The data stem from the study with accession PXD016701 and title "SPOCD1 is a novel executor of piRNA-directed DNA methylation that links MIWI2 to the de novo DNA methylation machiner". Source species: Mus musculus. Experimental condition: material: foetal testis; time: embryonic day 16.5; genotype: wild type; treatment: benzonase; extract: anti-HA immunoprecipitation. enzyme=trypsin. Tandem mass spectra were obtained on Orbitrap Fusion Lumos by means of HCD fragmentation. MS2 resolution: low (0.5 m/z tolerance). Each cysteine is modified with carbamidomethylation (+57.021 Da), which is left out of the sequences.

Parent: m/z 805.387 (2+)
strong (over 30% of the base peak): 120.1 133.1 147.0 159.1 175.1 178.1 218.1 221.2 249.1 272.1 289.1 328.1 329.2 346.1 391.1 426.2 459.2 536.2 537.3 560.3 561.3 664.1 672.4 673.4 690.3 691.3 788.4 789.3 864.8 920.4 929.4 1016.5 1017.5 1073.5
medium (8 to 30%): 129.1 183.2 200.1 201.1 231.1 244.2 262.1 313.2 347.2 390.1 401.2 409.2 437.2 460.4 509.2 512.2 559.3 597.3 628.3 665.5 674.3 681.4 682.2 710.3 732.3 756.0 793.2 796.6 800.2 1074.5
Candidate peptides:
1) FTCQGPMDITIQAK | 0.99
Chemical formula: C69H112N18O22S2
Explained intensity: 42%
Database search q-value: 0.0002
Measured neutral mass: 1608.759 Da
Stretches of unproven order: F1-T2, P6-M7
Ions assigned: 129.1 y1-H2O, 147.0 y1, 200.1 y2-H2O, 218.1 y2, 221.2 a2, 231.1 b2-H2O, 249.1 b2, 328.1 y3-H2O, 346.1 y3, 391.1 b3-H2O, 409.2 b3, 459.2 y4, 509.2 a4, 537.3 y10^2 or b4, 560.3 y5, 561.3 y5+i, 673.4 y6, 681.4 y12^2, 788.4 y7, 796.6 precursor-H2O^2, 1016.5 y9, 1073.5 y10, 1074.5 y10+i